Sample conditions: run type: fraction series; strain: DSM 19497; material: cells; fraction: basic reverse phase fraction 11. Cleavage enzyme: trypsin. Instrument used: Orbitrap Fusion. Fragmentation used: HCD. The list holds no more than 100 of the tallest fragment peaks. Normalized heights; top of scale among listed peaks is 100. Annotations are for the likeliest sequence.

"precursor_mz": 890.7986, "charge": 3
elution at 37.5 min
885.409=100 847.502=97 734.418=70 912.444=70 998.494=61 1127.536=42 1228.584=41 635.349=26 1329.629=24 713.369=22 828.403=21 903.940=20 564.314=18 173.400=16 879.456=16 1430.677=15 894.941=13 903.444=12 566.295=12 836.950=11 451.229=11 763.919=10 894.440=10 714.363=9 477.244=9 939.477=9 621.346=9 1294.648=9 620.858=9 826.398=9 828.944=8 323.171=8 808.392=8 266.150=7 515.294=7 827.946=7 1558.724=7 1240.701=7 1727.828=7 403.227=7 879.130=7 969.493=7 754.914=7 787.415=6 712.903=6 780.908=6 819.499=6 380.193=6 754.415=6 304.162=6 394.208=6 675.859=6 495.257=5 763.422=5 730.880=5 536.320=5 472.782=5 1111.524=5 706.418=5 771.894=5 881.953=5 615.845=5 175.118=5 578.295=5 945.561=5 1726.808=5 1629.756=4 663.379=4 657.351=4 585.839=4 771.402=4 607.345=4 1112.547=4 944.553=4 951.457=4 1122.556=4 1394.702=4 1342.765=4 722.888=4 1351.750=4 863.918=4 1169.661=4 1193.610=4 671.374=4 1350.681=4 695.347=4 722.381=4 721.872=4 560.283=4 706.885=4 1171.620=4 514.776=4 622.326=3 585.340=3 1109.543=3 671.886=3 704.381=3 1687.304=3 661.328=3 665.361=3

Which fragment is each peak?
175.118 -> y1+, 304.162 -> y2+, 403.227 -> y3+, 566.295 -> y4+, 713.369 -> y5+, 885.409 -> y7+, 998.494 -> y8+, 1127.536 -> y9+, 1228.584 -> y10+, 1329.629 -> y11+, 1430.677 -> y12+, 1558.724 -> y14+, 1629.756 -> y15+, 1726.808 -> y16+, 863.918 -> y16++, 912.444 -> y17++, 380.193 -> b3+, 451.229 -> b4+, 564.314 -> b5+, 635.349 -> b6+, 734.418 -> b7+, 847.502 -> b8+, 944.553 -> b9+, 472.782 -> b9++, 1169.661 -> b12+, 585.340 -> b12++, 1240.701 -> b13+, 620.858 -> b13++, 671.374 -> b14++, 836.950 -> b17++, 695.347 -> y5-H2O+, 903.444 -> y17-H2O++, 903.940 -> y17-NH3++, 712.903 -> b15-H2O++, 763.422 -> b16-H2O++, 827.946 -> b17-H2O++, 536.320 -> a5+, 266.150 -> int. PPA, 323.171 -> int. PPAG, 394.208 -> int. PPAGA, 495.257 -> int. PPAGAT, 585.839 -> b12++ isotope, 945.561 -> b9+ isotope

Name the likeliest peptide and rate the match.
1) IEHALAVLPPAGATTTEIGDFYVER	near certain, 99%